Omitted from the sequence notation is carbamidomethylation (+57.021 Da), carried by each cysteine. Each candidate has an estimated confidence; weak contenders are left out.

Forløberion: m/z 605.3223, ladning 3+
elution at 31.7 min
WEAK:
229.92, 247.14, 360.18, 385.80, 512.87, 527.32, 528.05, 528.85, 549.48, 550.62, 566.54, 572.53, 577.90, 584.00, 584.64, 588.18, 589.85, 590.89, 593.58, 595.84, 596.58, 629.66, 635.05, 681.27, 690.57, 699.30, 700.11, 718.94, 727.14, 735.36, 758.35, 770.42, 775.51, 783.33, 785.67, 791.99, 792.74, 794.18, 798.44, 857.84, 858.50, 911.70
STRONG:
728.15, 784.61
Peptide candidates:
  VM(ox)LGETNPADSK(+6)PGTIR(+6)	confident
Modified residues: oxidation on M2, a heavy SILAC label on K12 and a heavy SILAC label on R17
Formula: C63[13C]12H128N22O27S
Calculated monoisotopic mass: 1812.9443 Da
Mass error: +0.4 ppm
Bond coverage: 8 of 16
Neutral mass: 1812.945 Da
Residues the ladder does not order: N7-D10, S11-K12, P13-R17
Annotated peaks: 549.48 y5 | 770.42 y7 | 385.80 y7(2+) | 584.00 y11(2+) | 635.05 y12(2+) | 699.30 y13(2+) | 728.15 y14(2+) | 784.61 y15(2+) | 857.84 y16(2+) | 572.53 y16(3+) | 247.14 b2 | 360.18 b3 | 775.51 y15-18(2+) | 550.62 y5 isotope

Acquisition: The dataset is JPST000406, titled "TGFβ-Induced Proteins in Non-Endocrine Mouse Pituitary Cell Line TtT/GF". The sample was taken from Mus musculus. Conditions of this sample: strain: TtT/GF; material: cultured cells; silac mix: vehicle (light) and TGFβ (heavy); fraction: fraction 9. enzyme=trypsin. The instrument used was LTQ Orbitrap. Fragment tolerance: 0.5 m/z.